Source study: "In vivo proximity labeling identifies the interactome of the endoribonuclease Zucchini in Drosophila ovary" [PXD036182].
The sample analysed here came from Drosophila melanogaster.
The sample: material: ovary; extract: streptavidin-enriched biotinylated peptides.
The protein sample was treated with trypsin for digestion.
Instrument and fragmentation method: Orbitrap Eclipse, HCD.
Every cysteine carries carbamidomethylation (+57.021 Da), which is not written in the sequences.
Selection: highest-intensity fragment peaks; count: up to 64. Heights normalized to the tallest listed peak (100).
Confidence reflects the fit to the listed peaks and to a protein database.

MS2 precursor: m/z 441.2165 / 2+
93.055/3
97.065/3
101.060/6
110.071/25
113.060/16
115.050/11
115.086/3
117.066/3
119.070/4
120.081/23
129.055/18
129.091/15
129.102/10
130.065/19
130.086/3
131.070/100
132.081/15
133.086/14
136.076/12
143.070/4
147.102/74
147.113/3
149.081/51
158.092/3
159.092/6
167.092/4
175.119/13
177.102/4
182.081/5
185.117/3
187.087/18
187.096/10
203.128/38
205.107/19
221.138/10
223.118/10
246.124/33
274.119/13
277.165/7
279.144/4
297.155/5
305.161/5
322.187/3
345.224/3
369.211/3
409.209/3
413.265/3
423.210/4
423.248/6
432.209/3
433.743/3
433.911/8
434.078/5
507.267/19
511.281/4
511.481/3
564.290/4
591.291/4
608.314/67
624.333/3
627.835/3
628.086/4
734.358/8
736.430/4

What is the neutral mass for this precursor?
A neutral mass of 880.418 Da follows from (m/z − 1.00728) × 2.

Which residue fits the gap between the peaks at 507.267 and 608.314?
The gap comes to 101.047. The residue that fits is threonine (T), residue mass 101.048.

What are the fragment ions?
175.119 y1, 322.187 y2, 507.267 y4, 608.314 y5, 274.119 b2, 158.092 y1-NH3, 305.161 y2-NH3, 591.291 y5-NH3, 246.124 a2, 432.209 p-H2O²⁺, 120.081 immonium F, 159.092 immonium W

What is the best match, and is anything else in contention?
SWTGQFR [90%]

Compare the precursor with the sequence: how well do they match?
m/z calculated: 441.2169. Resulting error: -0.8 ppm.

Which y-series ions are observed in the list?
y1, y2, y4 and y5.